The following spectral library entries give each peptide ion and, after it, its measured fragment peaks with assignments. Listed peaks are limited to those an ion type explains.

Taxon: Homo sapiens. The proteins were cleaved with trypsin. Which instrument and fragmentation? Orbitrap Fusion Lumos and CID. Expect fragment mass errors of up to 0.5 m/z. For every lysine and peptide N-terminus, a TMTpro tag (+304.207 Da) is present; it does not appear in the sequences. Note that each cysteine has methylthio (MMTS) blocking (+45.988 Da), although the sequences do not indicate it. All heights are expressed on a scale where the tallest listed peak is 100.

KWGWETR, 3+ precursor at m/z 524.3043
175.15 3 y1
276.15 39 y2
462.44 11 b2(2+)
490.88 3 b3(2+)
518.51 9 precursor-18(3+)
584.04 10 b4(2+)
648.52 100 b5(2+)
698.92 9 b6(2+)
834.35 2 y6
Est. probability: 0.95

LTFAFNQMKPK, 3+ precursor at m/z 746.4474
418.23 10 b1
451.29 10 y1
490.84 9 y3(2+) or b6-18(2+)
519.34 6 b2
530.38 4 y2-18
548.36 72 y2
549.38 7 y2+i
666.39 4 b3
677.57 6 y6(2+)
737.46 16 b4
740.48 11 precursor-18(3+)
786.63 4 y8(2+)
845.59 100 b9(2+)
860.20 6 y9(2+)
884.54 9 b5
894.16 4 b10(2+)
910.51 22 y10(2+)
980.63 10 y3
981.61 6 y3+i
998.53 4 b6
1126.60 6 b7
1257.61 6 b8
Est. probability: 0.99

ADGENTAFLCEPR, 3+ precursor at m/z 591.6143
272.16 13 y2
401.26 14 y3
473.43 100 b7-18(2+) or b2-18
482.41 83 b7(2+)
548.33 15 b3
550.26 63 y4
551.20 21 y4+i
556.03 97 b8(2+)
585.91 62 precursor-18(3+)
612.54 66 b9(2+)
663.31 46 y5
664.20 18 y5+i
751.60 15 b11(2+)
810.38 65 y6
811.39 31 y6+i
Est. probability: 0.99

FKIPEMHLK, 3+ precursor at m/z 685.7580
351.24 9 y3(2+)
416.72 5 y4(2+)
442.84 33 b2(2+)
451.32 68 y1
499.30 100 b3(2+)
530.02 26 y6(2+)
564.39 47 y2
565.34 10 y2+i
612.61 98 b5(2+)
677.98 29 b6(2+)
701.44 25 y3
702.44 12 y3+i
746.35 38 b7(2+)
803.13 80 b8(2+)
832.50 28 y4
833.46 16 y4+i
884.55 7 b2
997.69 16 b3
998.61 10 b3+i
1058.58 58 y6
1059.59 39 y6+i
1223.73 7 b5
1224.74 5 b5+i
Est. probability: 0.99

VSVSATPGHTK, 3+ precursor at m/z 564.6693
345.24 9 y3(2+)
413.29 18 y5-18(2+)
422.40 44 y5(2+)
451.28 12 y1
452.33 1 y1+i
558.75 100 precursor-18(3+)
570.99 3 b9(2+)
590.44 3 b3
621.51 8 b10(2+)
677.42 4 b4
730.41 2 b5-18
746.41 3 y4
748.44 5 b5
749.42 1 b5+i
843.44 5 y5
844.53 1 y5+i
849.47 28 b6
850.48 7 b6+i
1003.54 3 b8
Est. probability: 0.99